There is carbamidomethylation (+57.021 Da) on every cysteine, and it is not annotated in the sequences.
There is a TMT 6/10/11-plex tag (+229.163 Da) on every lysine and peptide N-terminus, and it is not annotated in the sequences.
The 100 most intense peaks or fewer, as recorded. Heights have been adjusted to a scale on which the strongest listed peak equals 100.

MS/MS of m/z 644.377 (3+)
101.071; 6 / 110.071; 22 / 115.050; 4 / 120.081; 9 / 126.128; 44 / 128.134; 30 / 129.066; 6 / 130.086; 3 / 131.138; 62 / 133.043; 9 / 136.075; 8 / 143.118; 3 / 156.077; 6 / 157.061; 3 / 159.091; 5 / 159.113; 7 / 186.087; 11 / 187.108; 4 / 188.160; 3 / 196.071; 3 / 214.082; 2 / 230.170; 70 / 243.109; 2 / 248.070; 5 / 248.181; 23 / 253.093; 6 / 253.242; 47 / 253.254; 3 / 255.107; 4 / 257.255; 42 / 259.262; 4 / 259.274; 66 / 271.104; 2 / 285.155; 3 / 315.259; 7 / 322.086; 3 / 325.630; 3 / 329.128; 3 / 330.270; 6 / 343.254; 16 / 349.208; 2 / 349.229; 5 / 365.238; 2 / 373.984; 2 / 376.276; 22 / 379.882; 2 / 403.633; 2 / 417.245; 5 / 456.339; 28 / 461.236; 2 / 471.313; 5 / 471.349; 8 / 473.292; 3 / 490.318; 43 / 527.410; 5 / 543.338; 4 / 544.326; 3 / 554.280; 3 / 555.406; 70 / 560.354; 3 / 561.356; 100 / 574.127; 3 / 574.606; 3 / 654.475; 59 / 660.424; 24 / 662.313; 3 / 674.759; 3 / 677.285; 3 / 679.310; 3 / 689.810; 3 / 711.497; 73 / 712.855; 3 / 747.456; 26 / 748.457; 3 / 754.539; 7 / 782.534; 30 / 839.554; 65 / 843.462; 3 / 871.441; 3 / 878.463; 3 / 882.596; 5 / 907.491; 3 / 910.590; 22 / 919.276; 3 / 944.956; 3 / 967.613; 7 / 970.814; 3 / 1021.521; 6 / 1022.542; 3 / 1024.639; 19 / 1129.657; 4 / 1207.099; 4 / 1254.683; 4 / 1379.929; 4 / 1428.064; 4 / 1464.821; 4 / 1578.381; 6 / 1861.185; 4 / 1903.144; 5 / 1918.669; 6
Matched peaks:
m/z 376.276: y1 +K
m/z 490.318: y2 +N
m/z 561.356: y3 +A
m/z 660.424: y4 +V
m/z 747.456: y5 +S
m/z 907.491: y6 +C
m/z 1021.521: y8 +GG
m/z 343.254: b1 +I
m/z 456.339: b2 +L
m/z 555.406: b3 +V
m/z 654.475: b4 +V
m/z 711.497: b5 +G
m/z 782.534: b6 +A
m/z 839.554: b7 +G
m/z 910.590: b8 +A
m/z 967.613: b9 +G
m/z 1024.639: b10 +G
m/z 473.292: y2-NH3
m/z 544.326: y3-NH3
m/z 315.259: a1
m/z 527.410: a3
m/z 754.539: a6
m/z 882.596: a8
m/z 101.071: int GA-CO
m/z 115.050: int GG
m/z 129.066: int GA
m/z 159.113: int SV-CO
m/z 186.087: int AN
m/z 187.108: int SV
m/z 243.109: int GAGG
m/z 248.070: int CS
m/z 285.155: int VAN
m/z 133.043: imm C(cam)
m/z 230.170: whole tag
m/z 126.128: reporter
m/z 128.134: reporter
m/z 131.138: reporter
m/z 748.457: y5 iso1
Match: ILVVGAGAGGCSVANK
Reliability: very high, 99%
Modified residues: only the fixed ones
Formula: C78[13C]8H149N21[15N]2O24S
Matched intensity: 69%
Bond coverage: 15 of 15

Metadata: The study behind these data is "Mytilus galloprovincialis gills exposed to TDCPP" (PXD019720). Taxon: Mytilus galloprovincialis. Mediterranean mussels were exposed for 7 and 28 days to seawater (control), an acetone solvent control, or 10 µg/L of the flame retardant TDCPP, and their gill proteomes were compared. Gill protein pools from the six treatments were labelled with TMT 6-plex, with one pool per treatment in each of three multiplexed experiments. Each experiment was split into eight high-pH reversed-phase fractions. Experimental condition: run type: fraction series; material: gills; mixed conditions: control, solvent control (acetone) and TDCPP 10 µg/L at 7 and 28 days; extract: high pH reversed-phase peptide fraction; fraction: fraction 8. Peptides were produced with trypsin as the protease. MS/MS acquired on LTQ Orbitrap Elite.